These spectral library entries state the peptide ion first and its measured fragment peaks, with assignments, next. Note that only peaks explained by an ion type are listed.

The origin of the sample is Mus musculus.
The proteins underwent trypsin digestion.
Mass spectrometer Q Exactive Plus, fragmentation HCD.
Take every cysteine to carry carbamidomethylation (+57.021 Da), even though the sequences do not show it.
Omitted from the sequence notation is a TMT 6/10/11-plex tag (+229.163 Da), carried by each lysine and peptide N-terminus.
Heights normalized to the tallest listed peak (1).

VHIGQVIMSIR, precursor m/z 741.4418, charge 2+
101.071: 0.039 "imm Q"
110.071: 0.186 "imm H"
112.087: 0.019 "imm R-NH3"
158.092: 0.086 "y1-NH3"
175.118: 0.312 "y1"
230.169: 1.000 "intact tag"
271.176: 0.019 "y2-NH3"
285.155: 0.023 "internal GQV"
288.203: 0.023 "y2"
299.171: 0.023 "internal IGQ"
301.243: 0.282 "a1"
329.237: 0.329 "b1"
358.207: 0.034 "y3-NH3"
382.733: 0.190 "b5^2"
432.267: 0.141 "b6^2"
436.229: 0.019 "internal HIGQ"
438.302: 0.062 "a2"
466.296: 0.246 "b2"
488.810: 0.041 "b7^2"
551.387: 0.019 "a3"
554.329: 0.017 "b8^2"
579.378: 0.073 "b3"
588.839: 0.021 "b9-H2O^2"
636.400: 0.043 "b4"
718.428: 0.020 "y6"
764.460: 0.064 "b5"
863.524: 0.032 "b6"
903.503: 0.238 "y8"
976.611: 0.016 "b7"
977.621: 0.018 "b7+i"
1016.586: 0.087 "y9"
1153.651: 0.197 "y10"
Match probability: 0.99

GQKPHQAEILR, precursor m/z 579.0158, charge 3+
110.071: 0.084 "imm H"
112.087: 0.061 "imm R-NH3"
157.108: 0.034 "y1-H2O"
158.092: 0.078 "y1-NH3"
175.119: 0.737 "y1"
230.169: 1.000 "intact tag"
271.176: 0.112 "y2-NH3"
287.191: 0.068 "b1"
386.757: 0.274 "b3^2"
401.286: 0.156 "y3"
415.249: 0.115 "b2"
483.619: 0.062 "y10^3"
503.812: 0.315 "b5^2"
512.322: 0.028 "y4-H2O"
567.843: 0.169 "b6^2"
573.346: 0.097 "prec-NH3^3"
601.366: 0.113 "y5"
603.361: 0.163 "b7^2"
667.880: 0.413 "b8^2"
724.423: 0.124 "b9^2"
729.423: 0.108 "y6"
866.482: 0.061 "y7"
963.533: 0.250 "y8"
Match probability: 0.99

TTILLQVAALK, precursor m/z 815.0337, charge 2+
101.071: 0.044 "imm Q"
187.144: 0.035 "internal TI-CO"
200.138: 0.078 "internal QV-CO"
215.138: 0.058 "internal TI"
227.175: 0.043 "internal IL"
228.133: 0.049 "internal QV"
230.169: 1.000 "intact tag"
242.149: 0.092 "internal LQ"
303.221: 0.124 "a1"
328.222: 0.043 "internal TIL"
331.216: 0.364 "b1"
355.232: 0.062 "internal LLQ"
376.274: 0.750 "y1"
404.268: 0.129 "a2"
414.254: 0.082 "b2-H2O"
432.263: 0.570 "b2"
489.357: 0.380 "y2"
517.353: 0.274 "a3"
527.336: 0.119 "b3-H2O"
545.347: 0.688 "b3"
560.394: 0.377 "y3"
630.433: 0.077 "a4"
631.431: 0.538 "y4"
658.431: 0.838 "b4"
730.499: 0.282 "y5"
743.517: 0.055 "a5"
771.513: 0.440 "b5"
806.031: 0.058 "prec-H2O^2"
806.525: 0.124 "prec-NH3^2"
841.530: 0.096 "y6-NH3"
858.556: 0.267 "y6"
871.577: 0.043 "a6"
899.571: 0.435 "b6"
971.638: 0.277 "y7"
998.639: 0.243 "b7"
1069.675: 0.192 "b8"
1084.723: 0.185 "y8"
1140.708: 0.115 "b9"
1197.804: 0.042 "y9"
1253.794: 0.042 "b10"
1298.854: 0.051 "y10"
Match probability: 0.99